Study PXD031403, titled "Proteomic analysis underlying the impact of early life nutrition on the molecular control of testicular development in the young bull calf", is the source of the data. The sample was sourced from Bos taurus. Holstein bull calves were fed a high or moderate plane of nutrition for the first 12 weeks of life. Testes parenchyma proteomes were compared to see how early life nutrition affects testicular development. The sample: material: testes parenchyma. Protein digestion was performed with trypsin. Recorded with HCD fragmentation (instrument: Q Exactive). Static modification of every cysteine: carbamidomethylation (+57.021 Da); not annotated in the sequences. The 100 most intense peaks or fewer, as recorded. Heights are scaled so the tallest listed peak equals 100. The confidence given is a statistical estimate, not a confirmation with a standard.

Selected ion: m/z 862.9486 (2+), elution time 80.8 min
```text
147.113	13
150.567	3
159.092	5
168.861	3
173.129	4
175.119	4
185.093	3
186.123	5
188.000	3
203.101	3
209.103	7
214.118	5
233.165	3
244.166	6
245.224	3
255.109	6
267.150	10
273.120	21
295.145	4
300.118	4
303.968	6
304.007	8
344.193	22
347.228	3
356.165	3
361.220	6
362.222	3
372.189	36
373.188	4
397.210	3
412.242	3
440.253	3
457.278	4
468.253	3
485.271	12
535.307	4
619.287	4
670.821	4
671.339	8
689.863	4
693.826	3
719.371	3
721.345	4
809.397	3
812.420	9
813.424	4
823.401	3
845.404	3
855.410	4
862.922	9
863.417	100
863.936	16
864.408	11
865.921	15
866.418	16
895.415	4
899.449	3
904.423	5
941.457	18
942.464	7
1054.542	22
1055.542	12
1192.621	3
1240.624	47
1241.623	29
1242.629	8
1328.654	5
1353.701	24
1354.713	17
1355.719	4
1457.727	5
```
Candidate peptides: {"ASNVIWLENYSTTVK": 0.99}
Modifications: none
Elemental formula: C78H121N19O25
Monoisotopic mass: 1723.8781 Da
Intensity explained: 52%
Backbone bonds with an ion: 9 of 14
Species: Bos taurus
Observed mass: 1723.883 Da
Order not fixed by the main ion series: A1-N3, N9-Y10, S11-T12, T13-V14
Labelled peaks: 147.113 y1; 347.228 y3; 535.307 y5; 812.420 y7; 941.457 y8; 1054.542 y9; 1240.624 y10; 1353.701 y11; 273.120 b3; 372.189 b4; 485.271 b5; 255.109 b3-H2O; 344.193 a4; 457.278 a5; 185.093 internal-TT-H2O; 186.123 internal-NV-CO; 203.101 internal-TT; 214.118 internal-NV; 159.092 imm(W); 373.188 b4 M+1; 813.424 y7 M+1; 942.464 y8 M+1; 1055.542 y9 M+1; 1241.623 y10 M+1; 1242.629 y10 M+2; 1354.713 y11 M+1; 1355.719 y11 M+2